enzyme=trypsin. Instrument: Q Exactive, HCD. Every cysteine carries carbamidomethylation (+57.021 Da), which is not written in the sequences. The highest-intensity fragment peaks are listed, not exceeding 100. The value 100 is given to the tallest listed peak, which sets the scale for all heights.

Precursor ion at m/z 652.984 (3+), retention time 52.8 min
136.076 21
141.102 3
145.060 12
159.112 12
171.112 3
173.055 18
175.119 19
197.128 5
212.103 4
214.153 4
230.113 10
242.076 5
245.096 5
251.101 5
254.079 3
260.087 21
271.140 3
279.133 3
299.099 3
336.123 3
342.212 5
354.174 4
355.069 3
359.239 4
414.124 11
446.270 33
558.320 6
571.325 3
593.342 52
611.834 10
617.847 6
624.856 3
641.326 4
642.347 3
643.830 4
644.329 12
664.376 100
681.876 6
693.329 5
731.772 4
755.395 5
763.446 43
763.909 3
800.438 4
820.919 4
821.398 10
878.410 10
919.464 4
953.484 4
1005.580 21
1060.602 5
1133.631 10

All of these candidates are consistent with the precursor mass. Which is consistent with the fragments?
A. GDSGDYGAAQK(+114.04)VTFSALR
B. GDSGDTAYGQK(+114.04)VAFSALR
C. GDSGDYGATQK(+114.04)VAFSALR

Pick C, GDSGDYGATQK(+114.04)VAFSALR. Count the b and y ions that match: 9 for A, 11 for B and 13 for C.

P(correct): 99%
Assignments:
ion	m/z
y1+	175.119
y3+	359.239
y4+	446.270
y5+	593.342
y6+	664.376
y7+	763.446
y8+	1005.580
y9+	1133.631
y10++	617.847
y12++	681.876
y14++	820.919
b2+	173.055
b3+	260.087
y3-NH3+	342.212
y9-H2O++	558.320
b3-H2O+	242.076
b4-H2O+	299.099
b5-H2O+	414.124
a2+	145.060
int. VA	171.112
int. TQ-H2O	212.103
int. TQ	230.113
immonium Y	136.076